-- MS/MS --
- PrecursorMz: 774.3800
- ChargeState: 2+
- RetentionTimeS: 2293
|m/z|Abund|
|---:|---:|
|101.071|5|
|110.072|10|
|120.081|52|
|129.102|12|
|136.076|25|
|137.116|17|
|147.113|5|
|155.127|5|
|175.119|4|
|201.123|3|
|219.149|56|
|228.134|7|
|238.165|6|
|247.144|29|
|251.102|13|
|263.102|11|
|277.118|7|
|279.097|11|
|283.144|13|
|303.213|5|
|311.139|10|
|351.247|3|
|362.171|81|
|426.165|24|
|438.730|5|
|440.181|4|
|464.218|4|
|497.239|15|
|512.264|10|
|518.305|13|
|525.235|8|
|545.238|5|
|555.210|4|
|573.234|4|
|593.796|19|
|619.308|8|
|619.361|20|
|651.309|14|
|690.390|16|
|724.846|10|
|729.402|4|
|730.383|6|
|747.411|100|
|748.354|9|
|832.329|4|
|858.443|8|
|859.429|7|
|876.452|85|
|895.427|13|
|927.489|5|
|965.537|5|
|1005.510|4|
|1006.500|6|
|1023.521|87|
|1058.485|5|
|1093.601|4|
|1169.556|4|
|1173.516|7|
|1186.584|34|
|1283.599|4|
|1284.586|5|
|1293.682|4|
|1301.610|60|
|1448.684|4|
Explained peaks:
  101.071 imm. Q
  120.081 imm. F
  129.102 y1-H2O
  136.076 imm. Y
  147.113 y1
  219.149 a2
  247.144 b2
  251.102 internal DY-CO
  263.102 internal FD
  277.118 internal FE
  279.097 internal DY
  283.144 internal YF-CO
  303.213 y2
  311.139 internal YF
  362.171 b3
  426.165 internal FDY
  438.730 y8^2+
  440.181 internal YFE
  497.239 a4
  512.264 y9^2+
  518.305 y4
  525.235 b4
  555.210 internal DYFE
  573.234 internal FDYF
  593.796 y10^2+
  651.309 y11^2+
  690.390 y6
  724.846 y12^2+
  729.402 y7-H2O
  730.383 y7-NH3
  747.411 y7
  858.443 y8-H2O
  859.429 y8-NH3
  876.452 y8
  1005.510 y9-H2O
  1006.500 y9-NH3
  1023.521 y9
  1169.556 y10-NH3
  1186.584 y10
  1283.599 y11-H2O
  1284.586 y11-NH3
  1301.610 y11
  1448.684 y12
Match: VFDYFEGATSQRK, 99%
PTMs: none
Molecular formula: C70H102N18O22
Error: +2.5 ppm
Backbone bonds with an ion: 10 of 12
Observed mass: 1546.745 Da

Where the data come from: Species sampled: Homo sapiens. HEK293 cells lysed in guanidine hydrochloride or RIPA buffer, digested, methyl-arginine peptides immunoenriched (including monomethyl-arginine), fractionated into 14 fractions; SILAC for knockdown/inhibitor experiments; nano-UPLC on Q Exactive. Recorded for this sample: strain: HEK293; material: cells; extract: total proteome; method: SILAC labelling; fraction: 04. Digestion was done with trypsin. Ion dissociation was performed by HCD.